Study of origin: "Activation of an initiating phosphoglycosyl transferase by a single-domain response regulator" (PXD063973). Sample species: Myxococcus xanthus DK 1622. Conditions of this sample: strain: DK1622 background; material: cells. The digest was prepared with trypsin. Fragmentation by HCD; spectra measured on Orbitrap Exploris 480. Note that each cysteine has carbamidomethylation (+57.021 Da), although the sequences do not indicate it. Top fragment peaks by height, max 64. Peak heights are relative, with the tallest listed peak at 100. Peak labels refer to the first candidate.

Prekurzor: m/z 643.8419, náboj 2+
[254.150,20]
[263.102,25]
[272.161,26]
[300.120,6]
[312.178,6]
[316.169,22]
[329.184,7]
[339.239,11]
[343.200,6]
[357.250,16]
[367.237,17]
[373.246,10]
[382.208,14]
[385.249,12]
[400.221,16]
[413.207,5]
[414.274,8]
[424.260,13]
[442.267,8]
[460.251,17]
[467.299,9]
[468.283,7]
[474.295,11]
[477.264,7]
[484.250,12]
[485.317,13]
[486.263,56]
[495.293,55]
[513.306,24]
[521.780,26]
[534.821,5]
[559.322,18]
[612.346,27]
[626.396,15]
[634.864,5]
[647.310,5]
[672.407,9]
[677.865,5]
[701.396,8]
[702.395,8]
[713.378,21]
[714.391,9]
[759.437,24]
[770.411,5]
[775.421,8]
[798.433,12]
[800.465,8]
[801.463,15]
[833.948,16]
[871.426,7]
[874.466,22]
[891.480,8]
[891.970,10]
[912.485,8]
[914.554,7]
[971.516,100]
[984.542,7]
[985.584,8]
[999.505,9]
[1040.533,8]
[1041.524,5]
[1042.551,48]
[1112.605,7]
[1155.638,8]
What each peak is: 300.120 [internal PDS], 316.169 [b_3], 413.207 [internal PDSL], 460.251 [y_4], 486.263 [y_9^2], 521.780 [y_10^2], 559.322 [y_5], 672.407 [y_6], 759.437 [y_7], 874.466 [y_8], 971.516 [y_9], 1042.551 [y_10], 1155.638 [y_11]
What it could be: {"MLAPDSLVLDGR": "very strong"}
Calculated mass: 1285.6700 Da
Precursor mass error: -0.6 ppm
Bond coverage: 8 of 11
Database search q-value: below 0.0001